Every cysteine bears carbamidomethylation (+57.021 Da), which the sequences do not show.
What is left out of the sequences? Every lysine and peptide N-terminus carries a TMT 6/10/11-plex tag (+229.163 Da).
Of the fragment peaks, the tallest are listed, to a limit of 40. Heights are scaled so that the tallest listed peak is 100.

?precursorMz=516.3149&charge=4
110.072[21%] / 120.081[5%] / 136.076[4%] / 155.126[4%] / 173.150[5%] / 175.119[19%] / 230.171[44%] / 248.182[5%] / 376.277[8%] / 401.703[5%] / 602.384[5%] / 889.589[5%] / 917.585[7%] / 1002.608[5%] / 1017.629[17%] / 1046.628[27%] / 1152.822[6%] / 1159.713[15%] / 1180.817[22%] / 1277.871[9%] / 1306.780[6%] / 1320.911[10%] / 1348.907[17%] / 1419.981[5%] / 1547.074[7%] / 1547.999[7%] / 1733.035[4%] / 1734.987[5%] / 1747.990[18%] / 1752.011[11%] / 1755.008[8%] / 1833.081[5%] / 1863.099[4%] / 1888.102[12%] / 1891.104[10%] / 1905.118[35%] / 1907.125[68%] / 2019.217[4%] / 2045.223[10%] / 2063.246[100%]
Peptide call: TKTQEIFHSKR
Confidence: 99%
Error: +0.1 ppm | Explained intensity: 27% | Backbone bonds with an ion: 5 of 10 | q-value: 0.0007 | Protein match: Retinoic acid-induced protein 1 (RAI1, Q7Z5J4) | Residues: 1150-1160 | Neutral mass: 2061.230 Da
Fragment annotation: immonium H at 110.07, immonium F at 120.08, y1 at 175.12, whole tag at 230.17, y3-NH3 at 602.38, a4 at 889.59, b4 at 917.59, b5 at 1046.63, b6 at 1159.71, b7 at 1306.78

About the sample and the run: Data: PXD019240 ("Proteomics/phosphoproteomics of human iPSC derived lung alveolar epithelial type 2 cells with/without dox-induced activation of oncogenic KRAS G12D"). Species of origin: Homo sapiens. Digestion was done with trypsin. Data acquired on Q Exactive HF-X. Note that fragments of known charge are reported as if singly charged.